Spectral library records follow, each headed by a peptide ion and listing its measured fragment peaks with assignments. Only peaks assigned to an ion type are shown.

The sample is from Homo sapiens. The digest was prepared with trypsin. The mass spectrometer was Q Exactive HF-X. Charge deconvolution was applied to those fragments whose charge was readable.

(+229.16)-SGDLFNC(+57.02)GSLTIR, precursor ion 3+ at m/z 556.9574
112.0867 1 immonium R-NH3
120.0807 80 immonium F
133.0429 8 immonium C(cam)
158.0925 4 y1-NH3
173.1282 2 SL-CO internal
175.1189 22 y1
183.1128 1 SL-H2O internal
187.1441 5 LT-CO internal
197.1283 1 LT-H2O internal
201.1232 2 SL internal
215.1390 4 LT internal
230.1700 28 intact tag
262.1188 4 FN internal
271.1756 4 y2-NH3
275.0804 2 NC(+57.02) internal
288.2033 4 y2
305.0912 3 C(+57.02)GS internal
317.2019 2 b1
359.1933 2 GSLT internal
372.2236 2 y3-NH3
374.2229 2 b2
389.2502 15 y3
489.2504 100 b3
502.3343 10 y4
571.3570 1 y5-H2O
574.3392 6 a4
584.3240 2 b4-H2O
589.3665 10 y5
602.3341 47 b4
628.3801 1 y6-H2O
646.3881 27 y6
721.4084 7 a5
749.4030 13 b5
788.4084 1 y7-H2O
806.4187 12 y7
835.4479 2 a6
863.4445 6 b6
903.4350 9 y8-NH3
920.4611 9 y8
1050.5017 1 y9-NH3
Confidence: very high

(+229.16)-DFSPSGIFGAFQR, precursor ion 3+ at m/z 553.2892
101.0710 5 immonium Q
112.0869 4 immonium R-NH3
120.0808 100 immonium F
158.0924 14 y1-NH3
175.1190 42 y1
224.1029 5 PSG-H2O internal
230.1703 25 intact tag
242.1136 2 PSG internal
276.1344 19 FGA internal
286.1510 15 y2-NH3
303.1778 5 y2
345.1971 19 b1
433.2198 6 y3-NH3
450.2458 13 y3
464.2710 10 a2
492.2657 30 b2
521.2834 17 y4
551.3033 15 a3
561.2872 15 b3-H2O
578.3048 52 y5
579.2994 91 b3
708.3472 4 y6-NH3
725.3732 67 y6
735.3870 6 a5
745.3718 10 b5-H2O
763.3828 18 b5
792.4091 12 a6
802.3941 14 b6-H2O
820.4048 72 b6
895.4796 2 y8
905.4962 10 a7
933.4900 4 b7
934.4937 4 b7 M+1
Confidence: very high

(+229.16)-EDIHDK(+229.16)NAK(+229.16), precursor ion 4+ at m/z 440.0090
102.0548 3 immonium E
110.0712 100 immonium H
230.1699 37 intact tag
359.2135 7 b1
376.2754 11 y1
429.3023 9 y2-H2O
447.3122 5 y2
474.2396 53 b2
561.3555 6 y3
587.3234 18 b3
696.3864 3 a4
724.3837 7 b4
839.4095 6 b5
918.6133 20 y4
1016.6147 3 y5-NH3
1033.6401 38 y5
1152.6785 3 y6-H2O
1170.6989 17 y6
1757.0128 3 precursor
Confidence: very high

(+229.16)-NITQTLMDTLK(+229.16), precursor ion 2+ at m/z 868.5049
101.0710 3 immonium Q
230.1703 100 intact tag
316.2185 5 a1
344.2129 28 b1
376.2760 66 y1
429.3027 12 a2
457.2981 15 b2
489.3601 9 y2
558.3466 8 b3
590.4088 25 y3
686.4062 11 b4
705.4387 3 y4
787.4504 10 b5
836.4793 8 y5
900.5380 7 b6
949.5590 5 y6
1146.6066 12 b8
Confidence: very high

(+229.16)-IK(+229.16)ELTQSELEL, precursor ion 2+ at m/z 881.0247
101.0708 5 immonium Q
102.0548 5 immonium E
230.1701 100 intact tag
243.1340 17 y2-H2O
315.2591 7 a1
343.2538 12 b1
829.5554 13 b3
872.5192 4 precursor-NH3 2+
1015.6969 3 a5
1043.6870 19 b5
1143.7534 6 a6
1171.7456 25 b6
1230.7849 7 a7
1240.7668 12 b7-H2O
1258.7788 38 b7
1359.8252 38 a8
1387.8210 90 b8
1500.9056 14 b9
Confidence: very high